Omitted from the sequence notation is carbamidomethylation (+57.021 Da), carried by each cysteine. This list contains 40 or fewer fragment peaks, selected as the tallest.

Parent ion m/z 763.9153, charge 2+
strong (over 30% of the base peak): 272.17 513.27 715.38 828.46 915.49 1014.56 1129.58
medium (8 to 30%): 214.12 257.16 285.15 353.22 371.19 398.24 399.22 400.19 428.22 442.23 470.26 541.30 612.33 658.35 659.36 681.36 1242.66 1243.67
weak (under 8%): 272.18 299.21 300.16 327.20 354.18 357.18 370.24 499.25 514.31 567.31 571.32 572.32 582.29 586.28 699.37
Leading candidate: AAAALDVSIGSLADPR, 99%
Chemical formula: C65H111N19O23
Backbone bonds with an ion: 10 of 15
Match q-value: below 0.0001
Measured neutral mass: 1525.816 Da
Stretches of unproven order: L12-D14, P15-R16
Peak assignments: 272.17 is y2, 571.32 is y5, 658.35 is y6, 715.38 is y7, 828.46 is y8, 915.49 is y9, 1014.56 is y10, 1129.58 is y11, 1242.66 is y12, 214.12 is b3, 285.15 is b4, 398.24 is b5, 513.27 is b6, 612.33 is b7, 699.37 is b8, 681.36 is b8-H2O, 257.16 is a4, 370.24 is a5, 327.20 is internal AAAL, 371.19 is internal AALD, 399.22 is internal ALDV, 1243.67 is y12 isotope

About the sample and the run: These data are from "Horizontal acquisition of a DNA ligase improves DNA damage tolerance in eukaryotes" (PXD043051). The sample was taken from Adineta vaga. The sample: material: whole animal soluble protein extract. Peptides were generated by digestion with trypsin. The experiment used timsTOF Pro as its mass spectrometer.